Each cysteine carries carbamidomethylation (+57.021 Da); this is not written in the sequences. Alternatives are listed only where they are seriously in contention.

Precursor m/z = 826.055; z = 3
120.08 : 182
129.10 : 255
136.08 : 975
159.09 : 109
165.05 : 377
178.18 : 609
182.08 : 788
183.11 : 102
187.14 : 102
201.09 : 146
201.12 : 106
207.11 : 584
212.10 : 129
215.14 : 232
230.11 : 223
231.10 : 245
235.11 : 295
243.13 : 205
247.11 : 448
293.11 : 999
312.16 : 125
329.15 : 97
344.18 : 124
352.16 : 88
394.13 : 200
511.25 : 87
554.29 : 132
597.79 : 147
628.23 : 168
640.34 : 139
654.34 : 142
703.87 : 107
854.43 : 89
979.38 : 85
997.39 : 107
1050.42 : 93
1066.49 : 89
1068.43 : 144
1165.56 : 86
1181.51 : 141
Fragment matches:
136.08	Y immonium
182.08	y1
183.11	int(VT-H2O)
187.14	int(LT-CO)
201.09	int(AE)
201.12	int(VT)
207.11	a2
212.10	int(PN)
215.14	int(LT)
230.11	int(TQ)
231.10	int(TE)
235.11	b2
243.13	int(EL)
293.11	y2-H2O
329.15	int(QAE)
344.18	int(TEL)
394.13	int(YDD)
554.29	int(PNGTAL)
628.23	b5
979.38	b9-H2O
997.39	b9
1050.42	b10-H2O
1068.43	b10
1181.51	b11
Match: AYYDDPNGTALTQAEVTELIEY
Conf.: good
Mods: none | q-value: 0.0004

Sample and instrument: Protease for the digest: trypsin. Note that the data were acquired on Orbitrap Fusion Lumos with HCD fragmentation.